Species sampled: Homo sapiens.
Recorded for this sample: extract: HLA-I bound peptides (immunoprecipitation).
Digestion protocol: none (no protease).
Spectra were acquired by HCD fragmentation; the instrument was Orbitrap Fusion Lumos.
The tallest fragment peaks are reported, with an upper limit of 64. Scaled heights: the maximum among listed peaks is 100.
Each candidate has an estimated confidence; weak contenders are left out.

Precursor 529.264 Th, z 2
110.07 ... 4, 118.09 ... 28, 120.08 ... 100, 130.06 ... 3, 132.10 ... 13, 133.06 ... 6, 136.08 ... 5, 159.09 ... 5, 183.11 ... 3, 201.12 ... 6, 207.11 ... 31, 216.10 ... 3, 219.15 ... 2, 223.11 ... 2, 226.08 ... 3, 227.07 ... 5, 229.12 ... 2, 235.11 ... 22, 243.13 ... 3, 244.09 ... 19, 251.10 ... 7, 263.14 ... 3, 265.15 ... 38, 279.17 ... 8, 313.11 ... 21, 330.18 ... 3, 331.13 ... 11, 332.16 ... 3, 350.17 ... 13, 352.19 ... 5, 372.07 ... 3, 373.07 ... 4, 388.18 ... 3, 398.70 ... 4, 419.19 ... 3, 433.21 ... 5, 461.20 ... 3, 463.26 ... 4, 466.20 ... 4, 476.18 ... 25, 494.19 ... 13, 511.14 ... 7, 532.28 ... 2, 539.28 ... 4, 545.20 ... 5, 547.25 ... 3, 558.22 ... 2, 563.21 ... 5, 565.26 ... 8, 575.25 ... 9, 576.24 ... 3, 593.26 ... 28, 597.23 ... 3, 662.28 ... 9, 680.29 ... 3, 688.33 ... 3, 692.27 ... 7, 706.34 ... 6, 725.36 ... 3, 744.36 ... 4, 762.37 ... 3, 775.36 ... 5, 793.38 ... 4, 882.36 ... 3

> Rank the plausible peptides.
1) DQSYVISFV	99%

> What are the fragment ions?
118.09 (y1), 120.08 (imm F), 136.08 (imm Y), 183.11 (int(IS-H2O)), 201.12 (int(IS)), 207.11 (int(SF-CO)), 216.10 (a2), 223.11 (int(SY-CO)), 226.08 (b2-H2O), 227.07 (b2-NH3), 235.11 (int(SF)), 244.09 (b2), 251.10 (int(SY)), 263.14 (int(YV)), 265.15 (y2), 313.11 (b3-H2O), 331.13 (b3), 332.16 (int(SYV-H2O)), 350.17 (int(SYV)), 352.19 (y3), 463.26 (int(SYVI)), 466.20 (a4), 476.18 (b4-H2O), 494.19 (b4), 565.26 (a5), 575.25 (b5-H2O), 593.26 (b5), 688.33 (b6-H2O), 706.34 (b6), 775.36 (b7-H2O), 793.38 (b7)

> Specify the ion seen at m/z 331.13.
m/z 331.13, ion b3, the first 3 residues (DQS), charge 1+.

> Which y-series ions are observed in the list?
y1, y2 and y3.